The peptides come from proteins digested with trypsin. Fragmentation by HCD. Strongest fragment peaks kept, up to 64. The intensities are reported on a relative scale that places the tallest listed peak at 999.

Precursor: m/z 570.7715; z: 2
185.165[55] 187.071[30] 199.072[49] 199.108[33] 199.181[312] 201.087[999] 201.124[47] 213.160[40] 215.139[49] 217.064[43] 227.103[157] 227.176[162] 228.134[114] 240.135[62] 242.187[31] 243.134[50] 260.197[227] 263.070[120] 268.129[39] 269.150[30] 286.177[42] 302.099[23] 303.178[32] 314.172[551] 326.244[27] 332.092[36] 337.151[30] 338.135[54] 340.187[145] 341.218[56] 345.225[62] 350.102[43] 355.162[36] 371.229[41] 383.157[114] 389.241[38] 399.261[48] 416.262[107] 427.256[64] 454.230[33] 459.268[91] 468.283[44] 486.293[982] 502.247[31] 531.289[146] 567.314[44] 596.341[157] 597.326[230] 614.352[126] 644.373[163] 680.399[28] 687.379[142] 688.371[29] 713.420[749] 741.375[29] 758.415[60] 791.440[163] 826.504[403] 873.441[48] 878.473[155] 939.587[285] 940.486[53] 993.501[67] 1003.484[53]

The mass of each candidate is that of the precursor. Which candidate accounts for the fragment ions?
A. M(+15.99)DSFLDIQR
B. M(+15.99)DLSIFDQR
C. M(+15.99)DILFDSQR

Answer: A
Matching the b and y ions to the spectrum gives 9 for A, 4 for B and 4 for C.

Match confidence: 0.99
Fragment assignments:
b2-CH4SO	199.072
b2	263.070
y2	303.178
b3-H2O	332.092
b3	350.102
y3	416.262
y4	531.289
y5	644.373
y6	791.440
y7	878.473
y8	993.501